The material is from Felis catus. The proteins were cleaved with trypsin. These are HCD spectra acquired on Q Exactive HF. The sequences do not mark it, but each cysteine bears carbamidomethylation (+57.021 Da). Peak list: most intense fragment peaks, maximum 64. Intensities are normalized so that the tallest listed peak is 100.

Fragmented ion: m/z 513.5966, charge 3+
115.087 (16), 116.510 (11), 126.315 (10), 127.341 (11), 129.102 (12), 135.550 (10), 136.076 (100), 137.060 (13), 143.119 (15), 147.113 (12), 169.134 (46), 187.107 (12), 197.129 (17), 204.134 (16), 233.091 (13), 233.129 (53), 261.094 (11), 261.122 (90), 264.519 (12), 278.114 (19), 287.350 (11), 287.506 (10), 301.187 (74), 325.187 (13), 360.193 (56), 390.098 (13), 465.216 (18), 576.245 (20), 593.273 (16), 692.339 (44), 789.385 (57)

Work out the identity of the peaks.
147.11: y1; 204.13: y2; 465.22: y4; 593.27: y5; 692.34: y6; 789.39: y7; 278.11: b2; 129.10: y1-H2O; 187.11: y2-NH3; 576.25: y5-NH3; 325.19: internal-PVQ; 360.19: internal-PYV; 136.08: immonium Y

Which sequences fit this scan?
YNPYVLPVQCTGK (almost certain, 99%)

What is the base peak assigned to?
m/z 136.076, ion immonium Y, the immonium ion of tyrosine.

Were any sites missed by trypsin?
Zero.

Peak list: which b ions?
b2.